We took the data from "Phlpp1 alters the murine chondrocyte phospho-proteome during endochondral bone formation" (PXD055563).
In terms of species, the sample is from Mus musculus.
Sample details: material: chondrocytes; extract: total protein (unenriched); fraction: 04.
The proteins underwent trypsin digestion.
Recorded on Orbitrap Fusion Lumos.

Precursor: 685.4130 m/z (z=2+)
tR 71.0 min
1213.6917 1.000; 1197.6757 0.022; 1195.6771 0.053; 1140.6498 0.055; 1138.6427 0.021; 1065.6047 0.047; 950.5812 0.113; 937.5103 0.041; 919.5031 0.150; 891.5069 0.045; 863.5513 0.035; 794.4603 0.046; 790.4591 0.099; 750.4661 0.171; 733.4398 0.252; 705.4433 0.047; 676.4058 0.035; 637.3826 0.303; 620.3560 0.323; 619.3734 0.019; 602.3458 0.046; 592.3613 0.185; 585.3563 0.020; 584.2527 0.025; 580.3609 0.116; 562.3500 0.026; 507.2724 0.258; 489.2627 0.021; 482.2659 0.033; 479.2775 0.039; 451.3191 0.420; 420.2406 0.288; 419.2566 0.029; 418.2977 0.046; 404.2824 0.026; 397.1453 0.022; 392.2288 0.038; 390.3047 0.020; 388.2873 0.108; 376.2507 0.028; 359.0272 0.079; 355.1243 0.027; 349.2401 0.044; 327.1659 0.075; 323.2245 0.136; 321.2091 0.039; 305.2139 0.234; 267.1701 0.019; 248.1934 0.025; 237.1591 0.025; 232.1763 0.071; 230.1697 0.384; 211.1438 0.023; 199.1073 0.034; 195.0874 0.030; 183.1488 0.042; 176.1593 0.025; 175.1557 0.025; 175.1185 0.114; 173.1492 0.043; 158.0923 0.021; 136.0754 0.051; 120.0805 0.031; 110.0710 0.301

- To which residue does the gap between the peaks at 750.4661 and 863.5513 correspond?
  The observed gap, 113.0852, agrees with the residue mass of leucine or isoleucine (L/I), 113.0841.

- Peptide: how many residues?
  Length: 7 residues.

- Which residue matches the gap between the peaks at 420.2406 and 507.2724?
  The difference is 87.0318, which corresponds to serine (S), residue mass 87.0320.

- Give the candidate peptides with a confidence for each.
  1. [+304.2071]-DSLLGEK[+304.2071] | 99%

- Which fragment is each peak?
  305.2139 (whole tag); 420.2406 (b1); 451.3191 (y1); 479.2775 (a2); 489.2627 (b2-H2O); 507.2724 (b2); 562.3500 (y2-H2O); 580.3609 (y2); 592.3613 (a3); 602.3458 (b3-H2O); 619.3734 (y3-H2O); 620.3560 (b3); 637.3826 (y3); 676.4058 (prec-H2O++); 705.4433 (a4); 733.4398 (b4); 750.4661 (y4); 790.4591 (b5); 863.5513 (y5); 891.5069 (a6); 919.5031 (b6); 950.5812 (y6)

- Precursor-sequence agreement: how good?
  That is an error of +0.3 ppm, since the calculated m/z is 685.4128.

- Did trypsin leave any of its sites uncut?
  No missed cleavages.

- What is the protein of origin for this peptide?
  DNA replication licensing factor MCM7 (Mcm7, Q61881), residues 642 to 648.

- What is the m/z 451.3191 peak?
  It is y1 at m/z 451.3191: the last residue (K), charge 1+.